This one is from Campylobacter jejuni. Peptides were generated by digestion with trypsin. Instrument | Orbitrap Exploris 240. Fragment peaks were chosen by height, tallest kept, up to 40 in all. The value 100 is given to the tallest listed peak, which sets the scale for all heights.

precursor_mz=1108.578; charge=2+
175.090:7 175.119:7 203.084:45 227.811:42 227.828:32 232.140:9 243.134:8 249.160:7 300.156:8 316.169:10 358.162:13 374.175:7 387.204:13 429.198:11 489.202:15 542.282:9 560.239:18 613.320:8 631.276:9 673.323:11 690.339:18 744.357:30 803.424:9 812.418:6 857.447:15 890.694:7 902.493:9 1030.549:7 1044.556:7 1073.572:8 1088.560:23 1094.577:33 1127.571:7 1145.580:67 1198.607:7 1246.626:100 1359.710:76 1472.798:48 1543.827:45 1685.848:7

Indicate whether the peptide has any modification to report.
None.

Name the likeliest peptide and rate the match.
AMLEDIAILTGGEVISEELGR, 0.99

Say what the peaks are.
175.119 (y1) | 232.140 (y2) | 690.339 (y6) | 803.424 (y7) | 902.493 (y8) | 1088.560 (y10) | 1145.580 (y11) | 1246.626 (y12) | 1359.710 (y13) | 1472.798 (y14) | 1543.827 (y15) | 203.084 (b2) | 316.169 (b3) | 560.239 (b5) | 673.323 (b6) | 744.357 (b7) | 857.447 (b8) | 1127.571 (y11-H2O) | 175.090 (a2) | 243.134 (int LE) | 300.156 (int DIA) | 358.162 (int LED) | 374.175 (int MLE) | 429.198 (int EDIA) | 489.202 (int MLED)

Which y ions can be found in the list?
y1, y2, y6, y7, y8, y10, y11, y12, y13, y14 and y15.